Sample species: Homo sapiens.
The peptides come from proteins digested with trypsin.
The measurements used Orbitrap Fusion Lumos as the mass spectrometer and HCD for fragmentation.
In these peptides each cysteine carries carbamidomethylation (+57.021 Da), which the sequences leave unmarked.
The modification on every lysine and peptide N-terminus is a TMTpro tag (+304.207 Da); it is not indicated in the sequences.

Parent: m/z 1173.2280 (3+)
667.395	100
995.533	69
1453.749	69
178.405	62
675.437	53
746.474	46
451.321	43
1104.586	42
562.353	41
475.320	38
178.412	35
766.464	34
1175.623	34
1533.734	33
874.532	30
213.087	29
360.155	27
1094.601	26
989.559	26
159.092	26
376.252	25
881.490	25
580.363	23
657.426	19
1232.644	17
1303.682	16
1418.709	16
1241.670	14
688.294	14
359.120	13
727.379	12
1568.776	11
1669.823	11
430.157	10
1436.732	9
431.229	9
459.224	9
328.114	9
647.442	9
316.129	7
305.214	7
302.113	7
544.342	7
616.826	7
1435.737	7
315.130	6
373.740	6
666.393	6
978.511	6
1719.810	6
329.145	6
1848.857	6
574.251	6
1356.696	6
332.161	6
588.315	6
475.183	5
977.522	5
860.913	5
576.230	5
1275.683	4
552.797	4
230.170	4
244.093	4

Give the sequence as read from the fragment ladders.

Converting the precursor at m/z 1173.2280 (3+) to neutral mass gives 3516.662 Da.

With water plus a proton (19.018) as the starting point, the y ladder from the C-terminus reads:
y1 451.321: +432.303 = K(+304.21)
y2 580.363: +129.042 = E
y3 667.395: +87.032 = S
y4 766.464: +99.069 = V
y5 881.490: +115.026 = D
y6 995.533: +114.043 = N
y7 1094.601: +99.068 = V
y8 1241.670: +147.069 = F
y9 1356.696: +115.026 = D
y10 1453.749: +97.053 = P
y11 1568.776: +115.027 = D
y12 1669.823: +101.047 = T
MH+ minus the last y ion: 1847.85 = a stretch of undetermined residues

Take a proton (1.007) as the start and read the b series from the N-terminus:
b1 376.252: +375.245 = A with the terminal +304.21
b2 475.320: +99.068 = V
b3 562.353: +87.033 = S
b4 675.437: +113.084 = L/I
b5 746.474: +71.037 = A
b6 874.532: +128.058 = Q
b7 989.559: +115.027 = D
b8 1104.586: +115.027 = D
b9 1175.623: +71.037 = A
b10 1232.644: +57.021 = G
b11 1303.682: +71.038 = A
b12 1418.709: +115.027 = D
b13 1533.734: +115.025 = D
b14 1719.810: +186.076 = W
b15 1848.857: +129.047 = E

Match = AVSIAQDDAGADDWETDPDFVNDVSEK, mass (calc.) = 3516.667 Da. Telling L from I takes more than these masses.

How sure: 99%
Fragment assignments: 159.092 imm W, 213.087 int. DP, 244.093 int. QD, 302.113 int. DW, 305.214 whole tag, 315.130 int. AQD, 316.129 int. WE, 328.114 int. DPD, 329.145 int. VND, 359.120 int. QDD, 360.155 int. PDF, 376.252 b1, 430.157 int. AQDD, 451.321 y1, 459.224 int. PDFV, 475.183 int. DPDF, 475.320 b2, 544.342 b3-18, 562.353 b3, 580.363 y2, 647.442 a4, 657.426 b4-18, 667.395 y3, 675.437 b4, 688.294 int. PDFVND, 727.379 y10(2+), 746.474 b5, 766.464 y4, 874.532 b6, 881.490 y5, 977.522 y6-18, 978.511 y6-17, 989.559 b7, 995.533 y6, 1094.601 y7, 1104.586 b8, 1175.623 b9, 1232.644 b10, 1241.670 y8, 1275.683 a11, 1303.682 b11, 1356.696 y9, 1418.709 b12, 1435.737 y10-18, 1436.732 y10-17, 1453.749 y10, 1533.734 b13, 1568.776 y11, 1669.823 y12, 1719.810 b14, 1848.857 b15